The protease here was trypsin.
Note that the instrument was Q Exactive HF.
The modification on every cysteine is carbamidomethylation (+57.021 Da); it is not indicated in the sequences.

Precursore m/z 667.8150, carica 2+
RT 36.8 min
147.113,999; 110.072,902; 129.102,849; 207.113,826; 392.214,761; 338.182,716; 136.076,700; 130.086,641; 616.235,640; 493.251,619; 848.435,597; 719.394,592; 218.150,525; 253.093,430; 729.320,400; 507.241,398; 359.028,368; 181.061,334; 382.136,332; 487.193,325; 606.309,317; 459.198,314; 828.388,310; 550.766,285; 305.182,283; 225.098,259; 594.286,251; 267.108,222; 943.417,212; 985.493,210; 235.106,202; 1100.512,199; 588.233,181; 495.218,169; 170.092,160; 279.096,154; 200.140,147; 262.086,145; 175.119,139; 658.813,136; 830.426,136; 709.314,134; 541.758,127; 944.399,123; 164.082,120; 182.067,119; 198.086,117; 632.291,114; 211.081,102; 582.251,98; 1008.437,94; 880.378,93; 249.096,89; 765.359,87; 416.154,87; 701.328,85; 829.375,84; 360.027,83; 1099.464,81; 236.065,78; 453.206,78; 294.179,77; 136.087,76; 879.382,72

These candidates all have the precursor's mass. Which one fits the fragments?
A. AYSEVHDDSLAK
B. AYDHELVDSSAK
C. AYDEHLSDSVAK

AYDHELVDSSAK, option B.

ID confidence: secure, 99%
Assignments:
  147.11 y1+
  218.15 y2+
  305.18 y3+
  392.21 y4+
  507.24 y5+
  606.31 y6+
  719.39 y7+
  848.44 y8+
  985.49 y9+
  493.25 y9++
  1100.51 y10+
  550.77 y10++
  632.29 y11++
  235.11 b2+
  487.19 b4+
  616.24 b5+
  729.32 b6+
  828.39 b7+
  943.42 b8+
  129.10 y1-H2O+
  130.09 y1-NH3+
  200.14 y2-H2O+
  830.43 y8-H2O+
  541.76 y10-H2O++
  1099.46 b10-H2O+
  207.11 a2+
  459.20 a4+
  701.33 a6+
  658.81 p-H2O++
  225.10 int. DH-CO
  249.10 int. HE-H2O
  253.09 int. DH
  267.11 int. HE
  279.10 int. YD
  382.14 int. DHE
  416.15 int. YDH
  495.22 int. DHEL
  110.07 immonium H
  136.08 immonium Y